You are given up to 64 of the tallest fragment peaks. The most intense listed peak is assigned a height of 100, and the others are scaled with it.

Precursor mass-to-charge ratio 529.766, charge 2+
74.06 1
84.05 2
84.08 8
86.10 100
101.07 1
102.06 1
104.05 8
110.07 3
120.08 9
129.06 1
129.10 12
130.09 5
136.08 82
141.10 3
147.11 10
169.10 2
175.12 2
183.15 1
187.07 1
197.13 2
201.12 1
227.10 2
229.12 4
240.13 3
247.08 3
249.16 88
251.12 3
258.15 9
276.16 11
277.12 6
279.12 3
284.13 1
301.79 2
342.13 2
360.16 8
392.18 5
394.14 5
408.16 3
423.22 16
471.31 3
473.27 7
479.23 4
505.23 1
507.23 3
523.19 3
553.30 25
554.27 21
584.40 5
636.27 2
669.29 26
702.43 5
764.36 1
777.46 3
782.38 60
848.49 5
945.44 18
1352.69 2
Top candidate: LYLDMFEK
Reliability: 99%
Competing matches: n/a
Formula: C50H75N9O14S
Share of listed intensity explained: 85%
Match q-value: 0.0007
From protein: NMDA receptor-regulated protein 1 (SMACR_03026, A0A8S8ZTY5)
Residues: 561-568
Fragment matches: y1 at 147.11; y2 at 276.16; y3 at 423.22; y4 at 554.27; y5 at 669.29; y6 at 782.38; y7 at 945.44; y1-H2O at 129.10; y1-NH3 at 130.09; y2-H2O at 258.15; y6-H2O at 764.36; a2 at 249.16; internal LD-CO at 201.12; internal LD at 229.12; internal DM at 247.08; internal MF-CO at 251.12; internal FE at 277.12; internal MF at 279.12; internal LDM at 360.16; internal YLD at 392.18; internal DMF at 394.14; internal MFE at 408.16; internal LDMF at 507.23; internal DMFE at 523.19; imm E-H2O at 84.05; imm K-NH3 at 84.08; imm L/I at 86.10; imm E at 102.06; imm M at 104.05; imm F at 120.08; imm Y at 136.08

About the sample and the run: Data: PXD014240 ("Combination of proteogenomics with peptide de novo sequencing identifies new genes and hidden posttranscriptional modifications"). The sample was obtained from Sordaria macrospora. Sample details: strain: R19027 (wild type); genotype: wild type; genome: PRJNA391581; material: mycelium; time: 7 days; medium: BMM liquid medium; method: trypsin digestion, pH 8. Enzyme: trypsin.